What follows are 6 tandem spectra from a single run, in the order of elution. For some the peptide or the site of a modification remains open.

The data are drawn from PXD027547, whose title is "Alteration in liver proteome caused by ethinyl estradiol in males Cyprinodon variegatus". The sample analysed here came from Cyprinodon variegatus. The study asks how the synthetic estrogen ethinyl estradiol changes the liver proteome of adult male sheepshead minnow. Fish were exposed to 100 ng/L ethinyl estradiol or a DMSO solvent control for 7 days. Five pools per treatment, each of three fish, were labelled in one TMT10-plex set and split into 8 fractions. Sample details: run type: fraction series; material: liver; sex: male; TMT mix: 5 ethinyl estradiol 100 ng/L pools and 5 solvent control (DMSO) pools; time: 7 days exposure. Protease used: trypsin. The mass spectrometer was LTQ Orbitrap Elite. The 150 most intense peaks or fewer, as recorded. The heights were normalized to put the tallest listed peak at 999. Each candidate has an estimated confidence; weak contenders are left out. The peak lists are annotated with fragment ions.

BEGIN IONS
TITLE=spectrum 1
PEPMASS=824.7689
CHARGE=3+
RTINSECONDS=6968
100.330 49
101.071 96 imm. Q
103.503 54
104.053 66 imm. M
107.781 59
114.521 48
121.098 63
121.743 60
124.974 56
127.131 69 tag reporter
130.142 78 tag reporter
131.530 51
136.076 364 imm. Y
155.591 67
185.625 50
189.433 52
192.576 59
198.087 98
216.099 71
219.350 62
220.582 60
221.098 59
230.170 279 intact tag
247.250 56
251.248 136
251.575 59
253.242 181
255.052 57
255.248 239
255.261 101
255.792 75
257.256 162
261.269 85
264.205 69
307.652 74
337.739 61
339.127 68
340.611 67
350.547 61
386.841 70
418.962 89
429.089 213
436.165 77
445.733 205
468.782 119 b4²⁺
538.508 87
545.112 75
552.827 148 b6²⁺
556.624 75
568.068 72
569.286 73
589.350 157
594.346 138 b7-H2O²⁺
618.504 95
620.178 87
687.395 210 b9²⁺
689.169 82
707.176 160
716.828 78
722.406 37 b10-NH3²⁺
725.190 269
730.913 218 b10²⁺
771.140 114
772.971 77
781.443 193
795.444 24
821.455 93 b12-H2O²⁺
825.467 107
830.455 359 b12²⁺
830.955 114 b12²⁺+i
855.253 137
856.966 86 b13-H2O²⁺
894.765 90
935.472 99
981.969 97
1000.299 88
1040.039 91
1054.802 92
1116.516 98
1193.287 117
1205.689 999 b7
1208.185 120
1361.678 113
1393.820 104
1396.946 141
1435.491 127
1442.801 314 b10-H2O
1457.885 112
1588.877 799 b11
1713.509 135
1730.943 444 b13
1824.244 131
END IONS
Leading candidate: (+229.16)-GEYK(+229.16)PATPASQAAMQSLYT [0.65]

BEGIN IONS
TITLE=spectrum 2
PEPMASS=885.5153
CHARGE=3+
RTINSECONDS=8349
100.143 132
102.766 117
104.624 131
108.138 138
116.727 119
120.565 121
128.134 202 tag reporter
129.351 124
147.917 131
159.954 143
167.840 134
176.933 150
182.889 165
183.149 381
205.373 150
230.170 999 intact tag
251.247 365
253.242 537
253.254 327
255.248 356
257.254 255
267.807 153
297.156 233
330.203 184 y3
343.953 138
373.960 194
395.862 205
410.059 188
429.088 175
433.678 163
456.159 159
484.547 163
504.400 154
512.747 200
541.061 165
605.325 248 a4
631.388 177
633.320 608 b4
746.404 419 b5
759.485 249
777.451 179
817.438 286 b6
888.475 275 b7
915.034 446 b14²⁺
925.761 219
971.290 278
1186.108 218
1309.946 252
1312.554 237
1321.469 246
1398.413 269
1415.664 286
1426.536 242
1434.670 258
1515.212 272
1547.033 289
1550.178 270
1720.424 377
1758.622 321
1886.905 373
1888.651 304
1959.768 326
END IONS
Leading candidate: (+229.16)-TAAC(+57.02)LAAGNTVVLK(+229.16)PAQVTPLT [0.80]

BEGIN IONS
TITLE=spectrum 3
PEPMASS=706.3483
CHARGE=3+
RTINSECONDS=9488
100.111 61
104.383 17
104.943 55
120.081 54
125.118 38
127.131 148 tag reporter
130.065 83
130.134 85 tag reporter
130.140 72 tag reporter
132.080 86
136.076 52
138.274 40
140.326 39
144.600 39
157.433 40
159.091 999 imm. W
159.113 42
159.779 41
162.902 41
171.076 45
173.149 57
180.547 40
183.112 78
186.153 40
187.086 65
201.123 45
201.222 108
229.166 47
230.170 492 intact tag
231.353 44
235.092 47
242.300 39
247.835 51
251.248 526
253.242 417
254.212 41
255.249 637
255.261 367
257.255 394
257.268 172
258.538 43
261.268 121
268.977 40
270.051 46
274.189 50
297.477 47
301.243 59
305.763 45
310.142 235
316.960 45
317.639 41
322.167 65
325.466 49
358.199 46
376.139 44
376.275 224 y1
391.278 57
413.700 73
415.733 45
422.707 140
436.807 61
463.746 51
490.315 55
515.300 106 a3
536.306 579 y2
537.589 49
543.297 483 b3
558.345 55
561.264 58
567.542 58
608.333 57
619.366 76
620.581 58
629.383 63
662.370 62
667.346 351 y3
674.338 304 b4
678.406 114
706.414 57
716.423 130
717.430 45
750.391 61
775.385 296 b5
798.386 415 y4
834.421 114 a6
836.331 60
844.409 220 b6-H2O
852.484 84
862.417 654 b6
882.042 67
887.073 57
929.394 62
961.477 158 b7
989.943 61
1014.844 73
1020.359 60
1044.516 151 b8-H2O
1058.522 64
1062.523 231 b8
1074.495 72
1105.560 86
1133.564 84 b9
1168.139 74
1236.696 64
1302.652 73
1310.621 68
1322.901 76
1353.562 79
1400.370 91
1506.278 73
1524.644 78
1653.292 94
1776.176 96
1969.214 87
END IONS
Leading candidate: (+229.16)-PSEMTSVTAWMMC(+57.02)K(+229.16) [0.99]
Monoisotopic mass: 2116.0231 Da

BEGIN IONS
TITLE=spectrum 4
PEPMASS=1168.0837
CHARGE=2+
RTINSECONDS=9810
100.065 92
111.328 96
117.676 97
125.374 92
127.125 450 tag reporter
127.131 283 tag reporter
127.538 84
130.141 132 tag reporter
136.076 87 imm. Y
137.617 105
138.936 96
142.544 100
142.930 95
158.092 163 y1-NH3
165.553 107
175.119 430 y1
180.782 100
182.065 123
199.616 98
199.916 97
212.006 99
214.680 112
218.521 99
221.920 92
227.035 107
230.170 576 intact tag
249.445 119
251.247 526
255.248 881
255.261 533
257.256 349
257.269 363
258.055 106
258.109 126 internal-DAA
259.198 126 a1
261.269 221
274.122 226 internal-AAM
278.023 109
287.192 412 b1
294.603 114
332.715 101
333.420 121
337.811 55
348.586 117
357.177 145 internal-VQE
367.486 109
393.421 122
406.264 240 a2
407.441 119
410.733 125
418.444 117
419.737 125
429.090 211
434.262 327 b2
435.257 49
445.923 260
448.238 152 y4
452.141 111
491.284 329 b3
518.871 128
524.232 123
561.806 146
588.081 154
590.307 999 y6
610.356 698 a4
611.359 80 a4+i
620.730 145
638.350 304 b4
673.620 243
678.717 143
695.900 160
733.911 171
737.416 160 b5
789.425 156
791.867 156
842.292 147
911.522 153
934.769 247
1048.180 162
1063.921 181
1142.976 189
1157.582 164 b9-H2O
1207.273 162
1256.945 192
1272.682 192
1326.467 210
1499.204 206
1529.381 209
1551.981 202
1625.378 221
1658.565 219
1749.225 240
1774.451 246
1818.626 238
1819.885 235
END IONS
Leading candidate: (+229.16)-GFGFVTYSSVQEVDAAMAAR [0.90]
Monoisotopic mass: 2334.1517 Da

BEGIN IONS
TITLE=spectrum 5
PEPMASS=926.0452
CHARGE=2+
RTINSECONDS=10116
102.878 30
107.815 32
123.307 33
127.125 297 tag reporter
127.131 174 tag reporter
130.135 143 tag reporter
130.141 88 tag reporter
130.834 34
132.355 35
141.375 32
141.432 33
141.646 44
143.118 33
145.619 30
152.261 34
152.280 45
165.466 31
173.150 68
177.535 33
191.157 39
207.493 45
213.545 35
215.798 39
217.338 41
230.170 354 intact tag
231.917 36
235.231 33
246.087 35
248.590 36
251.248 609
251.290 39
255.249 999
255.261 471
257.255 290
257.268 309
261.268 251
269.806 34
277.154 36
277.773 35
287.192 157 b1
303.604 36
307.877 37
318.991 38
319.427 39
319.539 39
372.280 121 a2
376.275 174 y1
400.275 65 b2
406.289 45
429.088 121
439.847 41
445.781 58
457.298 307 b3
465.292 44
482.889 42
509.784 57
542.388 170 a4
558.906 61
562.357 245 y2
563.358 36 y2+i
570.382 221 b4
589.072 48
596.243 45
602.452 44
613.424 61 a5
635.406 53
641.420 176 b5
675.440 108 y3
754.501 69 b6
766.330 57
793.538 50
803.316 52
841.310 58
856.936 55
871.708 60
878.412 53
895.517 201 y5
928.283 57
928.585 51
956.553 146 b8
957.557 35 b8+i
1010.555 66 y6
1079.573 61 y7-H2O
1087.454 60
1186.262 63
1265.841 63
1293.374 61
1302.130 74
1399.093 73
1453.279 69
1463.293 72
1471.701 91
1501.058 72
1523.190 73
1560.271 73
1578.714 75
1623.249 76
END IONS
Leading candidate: (+229.16)-GLGIALSN(+0.98)GYLWK(+229.16) [0.90]
Monoisotopic mass: 1850.0708 Da

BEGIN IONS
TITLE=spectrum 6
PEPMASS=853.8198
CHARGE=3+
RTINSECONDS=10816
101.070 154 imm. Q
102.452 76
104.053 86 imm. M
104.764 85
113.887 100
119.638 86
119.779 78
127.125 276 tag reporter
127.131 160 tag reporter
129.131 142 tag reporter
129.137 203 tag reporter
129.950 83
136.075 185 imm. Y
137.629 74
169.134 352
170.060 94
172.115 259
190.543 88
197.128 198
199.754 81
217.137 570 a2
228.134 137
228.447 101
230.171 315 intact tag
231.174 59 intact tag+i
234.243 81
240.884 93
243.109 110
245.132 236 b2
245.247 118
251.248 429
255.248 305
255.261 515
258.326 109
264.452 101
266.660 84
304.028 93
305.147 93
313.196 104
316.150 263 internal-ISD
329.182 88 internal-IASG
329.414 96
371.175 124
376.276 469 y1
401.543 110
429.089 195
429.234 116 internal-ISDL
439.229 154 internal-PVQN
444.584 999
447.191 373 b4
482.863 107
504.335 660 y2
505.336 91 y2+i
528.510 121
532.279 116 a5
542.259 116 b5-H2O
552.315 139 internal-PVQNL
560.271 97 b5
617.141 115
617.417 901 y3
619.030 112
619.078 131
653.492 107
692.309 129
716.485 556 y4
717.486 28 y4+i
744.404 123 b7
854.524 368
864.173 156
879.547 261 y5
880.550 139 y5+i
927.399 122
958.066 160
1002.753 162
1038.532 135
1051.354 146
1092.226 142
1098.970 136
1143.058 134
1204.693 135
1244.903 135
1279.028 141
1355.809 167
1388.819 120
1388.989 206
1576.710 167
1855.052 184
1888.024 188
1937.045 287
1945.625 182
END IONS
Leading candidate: MISDLIASGIQPVQNLYVLQK(+229.16) [0.90]
Monoisotopic mass: 2558.4345 Da